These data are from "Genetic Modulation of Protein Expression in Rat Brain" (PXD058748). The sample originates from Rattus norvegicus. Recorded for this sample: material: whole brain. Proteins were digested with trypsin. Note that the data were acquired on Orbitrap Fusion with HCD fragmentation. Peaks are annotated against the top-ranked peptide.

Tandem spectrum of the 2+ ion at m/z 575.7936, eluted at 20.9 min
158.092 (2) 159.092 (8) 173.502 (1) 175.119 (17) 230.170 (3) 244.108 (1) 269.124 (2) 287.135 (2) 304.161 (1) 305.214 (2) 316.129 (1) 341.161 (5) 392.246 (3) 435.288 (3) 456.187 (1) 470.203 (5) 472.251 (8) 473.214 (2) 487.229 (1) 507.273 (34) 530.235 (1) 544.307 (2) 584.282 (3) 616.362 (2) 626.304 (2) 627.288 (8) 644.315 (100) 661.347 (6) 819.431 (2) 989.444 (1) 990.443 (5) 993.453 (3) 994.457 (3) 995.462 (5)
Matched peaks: 175.119 is y1 +R; 304.161 is y2 +E; 644.315 is y5 +PGW; 392.246 is b1 +[TMTpro]-S; 507.273 is b2 +D; 661.347 is b4 +PG; 158.092 is y1-NH3; 287.135 is y2-NH3; 473.214 is y3-NH3; 530.235 is y4-NH3; 626.304 is y5-H2O; 627.288 is y5-NH3; 244.108 is internal GW; 316.129 is internal WE; 341.161 is internal PGW; 456.187 is internal DPGW; 470.203 is internal PGWE; 159.092 is immonium W; 305.214 is intact tag
Sequences that fit:
#1 [TMTpro]-SDPGWER | confident
PTMs: a TMTpro tag on the N-terminus
Backbone bonds with an ion: 5 of 6
Protein: Misshapen-like kinase 1 (Mink1, F1LP90)
Position in protein: 742-748
Taxon: Rattus norvegicus
Observed mass: 1149.573 Da
Order not fixed by the main ion series: P3-G4